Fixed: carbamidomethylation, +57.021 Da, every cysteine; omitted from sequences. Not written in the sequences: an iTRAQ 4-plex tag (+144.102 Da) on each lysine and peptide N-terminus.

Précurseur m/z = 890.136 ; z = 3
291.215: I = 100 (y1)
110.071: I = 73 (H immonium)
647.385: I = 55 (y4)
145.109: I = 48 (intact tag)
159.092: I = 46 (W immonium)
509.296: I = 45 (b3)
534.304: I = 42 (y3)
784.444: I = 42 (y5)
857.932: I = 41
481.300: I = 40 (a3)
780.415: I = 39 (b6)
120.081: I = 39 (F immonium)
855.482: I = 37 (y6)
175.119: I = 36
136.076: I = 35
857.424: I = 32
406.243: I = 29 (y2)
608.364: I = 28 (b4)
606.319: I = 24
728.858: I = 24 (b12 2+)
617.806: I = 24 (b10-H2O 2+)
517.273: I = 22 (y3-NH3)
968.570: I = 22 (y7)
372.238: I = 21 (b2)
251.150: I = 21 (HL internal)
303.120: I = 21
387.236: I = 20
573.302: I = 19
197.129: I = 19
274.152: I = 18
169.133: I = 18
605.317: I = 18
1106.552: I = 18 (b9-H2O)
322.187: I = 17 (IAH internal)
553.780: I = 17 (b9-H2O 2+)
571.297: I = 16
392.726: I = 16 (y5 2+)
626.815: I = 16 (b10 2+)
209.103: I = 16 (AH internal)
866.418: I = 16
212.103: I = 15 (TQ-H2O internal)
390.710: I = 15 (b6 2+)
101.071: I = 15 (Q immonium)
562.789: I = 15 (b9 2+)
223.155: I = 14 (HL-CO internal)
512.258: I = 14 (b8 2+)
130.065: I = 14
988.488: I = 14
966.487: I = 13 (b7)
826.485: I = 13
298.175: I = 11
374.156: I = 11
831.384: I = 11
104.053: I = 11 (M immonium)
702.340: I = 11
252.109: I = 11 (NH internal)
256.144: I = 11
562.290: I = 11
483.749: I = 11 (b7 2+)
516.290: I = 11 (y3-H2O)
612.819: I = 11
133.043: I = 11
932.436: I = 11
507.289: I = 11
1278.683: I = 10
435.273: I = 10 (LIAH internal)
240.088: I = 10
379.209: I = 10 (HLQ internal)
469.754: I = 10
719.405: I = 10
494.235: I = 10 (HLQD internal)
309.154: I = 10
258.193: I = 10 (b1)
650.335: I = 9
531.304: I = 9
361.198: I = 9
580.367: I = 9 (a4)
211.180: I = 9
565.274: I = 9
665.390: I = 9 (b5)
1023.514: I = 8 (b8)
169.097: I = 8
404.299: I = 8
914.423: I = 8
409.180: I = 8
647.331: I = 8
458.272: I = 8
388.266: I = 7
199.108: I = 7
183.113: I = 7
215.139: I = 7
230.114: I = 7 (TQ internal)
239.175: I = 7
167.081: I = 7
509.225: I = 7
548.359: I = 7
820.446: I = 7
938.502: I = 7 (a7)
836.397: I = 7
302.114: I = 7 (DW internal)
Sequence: LNHVGDWGTQFGMLIAHLQDK (99%)
PTMs: only the fixed ones; Molecular formula: C115[13C]6H186N32[15N]2O32S; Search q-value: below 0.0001; From protein: Arginine--tRNA ligase, cytoplasmic (Rars1, Q9D0I9); Residues: 235-255; Organism: Mus musculus; Measured neutral mass: 2667.386 Da

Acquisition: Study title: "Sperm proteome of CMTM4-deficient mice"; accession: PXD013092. The biological source of the sample is Mus musculus. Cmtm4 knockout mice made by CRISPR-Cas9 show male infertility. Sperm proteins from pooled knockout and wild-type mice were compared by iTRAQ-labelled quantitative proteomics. Recorded for this sample: material: sperm; itraq mix: Cmtm4 knockout and wild type. The digestion used trypsin. Instrument | Q Exactive.